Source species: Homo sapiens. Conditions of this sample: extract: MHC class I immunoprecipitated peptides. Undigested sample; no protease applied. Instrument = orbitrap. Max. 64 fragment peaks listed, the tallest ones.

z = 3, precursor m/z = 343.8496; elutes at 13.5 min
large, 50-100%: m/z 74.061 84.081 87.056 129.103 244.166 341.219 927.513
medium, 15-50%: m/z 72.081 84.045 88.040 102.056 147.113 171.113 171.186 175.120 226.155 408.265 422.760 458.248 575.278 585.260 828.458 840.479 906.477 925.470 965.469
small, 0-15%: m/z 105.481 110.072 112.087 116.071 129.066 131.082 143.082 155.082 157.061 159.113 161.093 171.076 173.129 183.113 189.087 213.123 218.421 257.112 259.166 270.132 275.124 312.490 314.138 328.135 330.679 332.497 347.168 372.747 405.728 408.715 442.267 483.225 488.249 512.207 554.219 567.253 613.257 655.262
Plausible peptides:
1) NSTRETPPK [secure]
Elemental formula: C42H72N14O16; Precursor mass error: +1.8 ppm; Protein: Heterochromatin protein 1-binding protein 3 (HP1BP3, Q5SSJ5); Neutral mass: 1028.527 Da; Residues the ladder does not order: T3-E5
Fragment ions: y1++ = 74.061, immonium E-H2O = 84.045, immonium K-NH3 = 84.081, a1 = 87.056, immonium E = 102.056, immonium R-NH3 = 112.087, y1-H2O = 129.103, y1 = 147.113, y3++ = 171.113, y4-NH3++ = 213.123, y2-H2O = 226.155, y2 = 244.166, y3 = 341.219, y7-H2O++ = 405.728, y4 = 442.267, y8++ = 458.248, int TRET = 488.249, y7 = 828.458